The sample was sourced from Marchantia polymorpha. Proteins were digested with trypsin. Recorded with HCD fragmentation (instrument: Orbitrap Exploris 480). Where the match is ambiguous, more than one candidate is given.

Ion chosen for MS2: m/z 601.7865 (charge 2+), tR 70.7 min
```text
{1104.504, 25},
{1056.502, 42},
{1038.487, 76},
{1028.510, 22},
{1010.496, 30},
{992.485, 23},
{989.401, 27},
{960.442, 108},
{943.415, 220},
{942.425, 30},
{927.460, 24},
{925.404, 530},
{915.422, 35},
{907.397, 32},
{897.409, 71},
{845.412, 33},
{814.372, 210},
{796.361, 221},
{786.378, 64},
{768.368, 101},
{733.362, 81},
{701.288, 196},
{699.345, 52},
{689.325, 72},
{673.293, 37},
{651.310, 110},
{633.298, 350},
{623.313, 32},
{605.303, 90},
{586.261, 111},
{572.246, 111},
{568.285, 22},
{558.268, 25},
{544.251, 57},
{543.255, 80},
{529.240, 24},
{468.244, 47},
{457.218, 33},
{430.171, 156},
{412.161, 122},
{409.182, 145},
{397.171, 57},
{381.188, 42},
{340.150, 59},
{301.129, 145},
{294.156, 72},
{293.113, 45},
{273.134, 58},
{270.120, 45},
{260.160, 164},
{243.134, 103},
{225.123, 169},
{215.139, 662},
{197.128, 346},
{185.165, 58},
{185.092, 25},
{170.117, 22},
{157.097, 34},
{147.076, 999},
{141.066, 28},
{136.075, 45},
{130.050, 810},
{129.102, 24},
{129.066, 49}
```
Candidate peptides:
* ELDGVHYELQ	confident
Mods: none
Share of listed intensity explained: 78%
Backbone bonds with an ion: 7 of 9
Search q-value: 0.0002
Observed mass: 1201.558 Da
Specificity: one end was not made by the enzyme
Fragment assignments:
147.076 y1
260.160 y2
689.325 y5
845.412 y7
960.442 y8
243.134 b2
651.310 b6
814.372 b7
943.415 b8
1056.502 b9
129.066 y1-H2O
130.050 y1-NH3
942.425 y8-H2O
225.123 b2-H2O
340.150 b3-H2O
397.171 b4-H2O
633.298 b6-H2O
796.361 b7-H2O
925.404 b8-H2O
1038.487 b9-H2O
215.139 a2
623.313 a6
786.378 a7
915.422 a8
1028.510 a9
129.102 GV-CO internal
157.097 GV internal
273.134 HY-CO internal
293.113 YE internal
294.156 GVH internal
301.129 HY internal
409.182 DGVH internal
412.161 HYE-H2O internal
430.171 HYE internal
457.218 GVHY internal
529.240 VHYE internal
543.255 HYEL internal
136.075 Imm-Y